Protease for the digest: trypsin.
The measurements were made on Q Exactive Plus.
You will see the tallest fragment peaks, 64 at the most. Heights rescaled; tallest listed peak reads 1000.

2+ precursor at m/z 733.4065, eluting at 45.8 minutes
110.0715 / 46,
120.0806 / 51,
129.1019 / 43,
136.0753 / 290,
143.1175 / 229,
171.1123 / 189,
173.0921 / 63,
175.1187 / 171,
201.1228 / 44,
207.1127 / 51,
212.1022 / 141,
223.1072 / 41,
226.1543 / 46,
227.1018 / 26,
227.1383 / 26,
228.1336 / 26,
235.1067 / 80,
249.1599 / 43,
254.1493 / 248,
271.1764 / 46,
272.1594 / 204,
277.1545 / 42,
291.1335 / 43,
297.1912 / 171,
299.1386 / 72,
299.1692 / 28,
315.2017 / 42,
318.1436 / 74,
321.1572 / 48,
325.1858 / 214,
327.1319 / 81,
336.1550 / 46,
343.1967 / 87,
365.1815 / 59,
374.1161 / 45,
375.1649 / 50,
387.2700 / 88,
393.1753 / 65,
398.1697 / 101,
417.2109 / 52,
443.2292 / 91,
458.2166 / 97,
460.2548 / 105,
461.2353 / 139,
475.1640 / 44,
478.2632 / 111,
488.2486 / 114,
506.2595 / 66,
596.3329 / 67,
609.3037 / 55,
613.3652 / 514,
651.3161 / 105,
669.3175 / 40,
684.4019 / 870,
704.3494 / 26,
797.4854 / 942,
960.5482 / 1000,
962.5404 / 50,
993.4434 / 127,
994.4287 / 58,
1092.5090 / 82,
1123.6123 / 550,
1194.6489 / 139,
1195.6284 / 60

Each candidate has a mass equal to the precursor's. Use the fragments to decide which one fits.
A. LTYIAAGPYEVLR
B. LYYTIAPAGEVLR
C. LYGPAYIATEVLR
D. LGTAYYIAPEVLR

Candidate D: LGTAYYIAPEVLR.

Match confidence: 99%
Ions assigned: 136.0753 Imm-Y; 143.1175 a2; 171.1123 b2; 173.0921 internal TA; 175.1187 y1; 207.1127 internal AY-CO; 227.1018 internal PE; 235.1067 internal AY; 249.1599 internal YI-CO; 254.1493 b3-H2O; 271.1764 y2-NH3; 272.1594 b3; 277.1545 internal YI; 299.1386 internal YY-CO; 315.2017 a4; 318.1436 internal TAY-H2O; 325.1858 b4-H2O; 327.1319 internal YY; 336.1550 internal TAY; 343.1967 b4; 387.2700 y3; 393.1753 internal GTAY; 398.1697 internal AYY; 478.2632 a5; 488.2486 b5-H2O; 506.2595 b5; 596.3329 y5-NH3; 613.3652 y5; 651.3161 b6-H2O; 669.3175 b6; 684.4019 y6; 797.4854 y7; 960.5482 y8; 1123.6123 y9; 1194.6489 y10